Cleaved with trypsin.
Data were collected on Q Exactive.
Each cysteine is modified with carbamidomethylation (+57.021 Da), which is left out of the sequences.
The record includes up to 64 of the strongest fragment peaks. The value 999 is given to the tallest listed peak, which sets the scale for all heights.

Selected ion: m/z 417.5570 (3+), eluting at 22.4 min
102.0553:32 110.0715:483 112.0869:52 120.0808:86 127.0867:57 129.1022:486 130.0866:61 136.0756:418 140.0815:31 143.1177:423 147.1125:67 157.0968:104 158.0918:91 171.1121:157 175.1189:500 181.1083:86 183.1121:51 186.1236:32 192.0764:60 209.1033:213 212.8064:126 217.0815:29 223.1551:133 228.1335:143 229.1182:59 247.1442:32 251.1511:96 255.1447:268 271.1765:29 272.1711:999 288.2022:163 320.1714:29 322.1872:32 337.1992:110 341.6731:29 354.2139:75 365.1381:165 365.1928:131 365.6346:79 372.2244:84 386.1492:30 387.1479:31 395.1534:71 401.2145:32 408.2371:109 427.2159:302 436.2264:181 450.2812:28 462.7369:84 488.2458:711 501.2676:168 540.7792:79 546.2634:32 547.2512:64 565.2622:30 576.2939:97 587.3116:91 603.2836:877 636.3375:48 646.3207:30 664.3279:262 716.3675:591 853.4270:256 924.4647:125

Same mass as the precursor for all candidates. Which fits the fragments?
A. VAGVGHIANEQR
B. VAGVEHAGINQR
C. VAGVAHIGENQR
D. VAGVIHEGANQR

Result: C, VAGVAHIGENQR.

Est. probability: 0.99
Assigned peaks: imm. E (102.0553), imm. H (110.0715), imm. R-NH3 (112.0869), a2 (143.1177), y1-NH3 (158.0918), b2 (171.1121), y1 (175.1189), b3 (228.1335), int(AHI) (322.1872), int(GVAH) (365.1928), y7 2+ (427.2159), y8 2+ (462.7369), y10 2+ (540.7792), y4 (546.2634), y11 2+ (576.2939), y5 (603.2836), y6 (716.3675), y7 (853.4270), y8 (924.4647)